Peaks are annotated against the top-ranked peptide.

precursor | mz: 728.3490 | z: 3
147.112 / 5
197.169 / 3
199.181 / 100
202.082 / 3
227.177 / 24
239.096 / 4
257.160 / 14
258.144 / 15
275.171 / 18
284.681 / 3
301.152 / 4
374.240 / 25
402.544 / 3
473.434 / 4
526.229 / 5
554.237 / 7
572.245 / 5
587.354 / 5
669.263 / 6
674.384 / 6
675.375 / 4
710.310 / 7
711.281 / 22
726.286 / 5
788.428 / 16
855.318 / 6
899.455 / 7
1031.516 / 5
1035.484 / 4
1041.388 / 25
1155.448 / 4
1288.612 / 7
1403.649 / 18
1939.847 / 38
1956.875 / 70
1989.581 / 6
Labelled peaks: 147.112: y1, 275.171: y2, 374.240: y3, 587.354: y5, 674.384: y6, 788.428: y7, 1031.516: y9, 1288.612: y12, 1403.649: y13, 1956.875: y18, 1035.484: y19^2, 227.177: b2, 257.160: y2-18, 258.144: y2-17, 899.455: y8-17, 1939.847: y18-17, 199.181: a2, 202.082: int(NS), 301.152: int(SNV)
Top hit: LITNNSHN[Deamidated]GEADQNSNVVQK
Est. probability: 0.90
Alternatives: -
Formula: C88H143N29O36; Monoisotopic mass: 2182.0251 Da; Mass error: +0.1 ppm; Share of listed intensity explained: 76%; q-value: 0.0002; Protein match: Protein MON2 homolog (LOC113498275, A0A7E5W0C2); Order not fixed by the main ion series: T3-H7, G9-A11, D12-Q13, N16-V17

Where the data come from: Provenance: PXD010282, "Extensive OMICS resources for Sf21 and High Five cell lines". Species in the dataset: Spodoptera frugiperda and Trichoplusia ni. Sample details: strain: High Five; material: cells; extract: tryptic peptides, high pH reversed-phase prefractionated; method: MaxQuant Andromeda peak list, HCD FTMS. Proteolytic enzyme: trypsin. Peaks come from MaxQuant's processed lists, in which most multiply charged fragments are given as 1+.